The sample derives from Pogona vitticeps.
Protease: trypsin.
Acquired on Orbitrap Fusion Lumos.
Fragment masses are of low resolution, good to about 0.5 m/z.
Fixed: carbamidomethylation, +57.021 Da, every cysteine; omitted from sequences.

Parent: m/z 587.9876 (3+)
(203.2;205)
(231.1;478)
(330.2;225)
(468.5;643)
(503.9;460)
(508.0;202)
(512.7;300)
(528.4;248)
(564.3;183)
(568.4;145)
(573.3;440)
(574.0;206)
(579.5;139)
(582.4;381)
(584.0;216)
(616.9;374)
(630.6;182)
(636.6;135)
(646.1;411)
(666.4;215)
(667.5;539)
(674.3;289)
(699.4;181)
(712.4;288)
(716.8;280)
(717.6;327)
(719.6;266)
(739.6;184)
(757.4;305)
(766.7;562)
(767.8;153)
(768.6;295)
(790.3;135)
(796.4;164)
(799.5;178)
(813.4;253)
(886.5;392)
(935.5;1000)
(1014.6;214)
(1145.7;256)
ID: TEVVTSPLPTAPHKER
Conf.: 90%
Molecular formula: C77H128N22O25 | Calculated mass: 1760.9421 Da | Backbone bonds with an ion: 7 of 15 | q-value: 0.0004 | Protein: Alpha-adducin (ADD1, A0A6J0V1Q7) | Taxon: Pogona vitticeps | Observed mass: 1760.941 Da
Ion assignments: 203.2 -> a2+, 231.1 -> b2+, 330.2 -> b3+, 468.5 -> y8++, 564.3 -> y10-H2O++, 573.3 -> y10++, 616.9 -> y11++, 666.4 -> y5+, 667.5 -> y12++, 716.8 -> y13++, 766.7 -> y14++, 935.5 -> y8+, 1145.7 -> y10+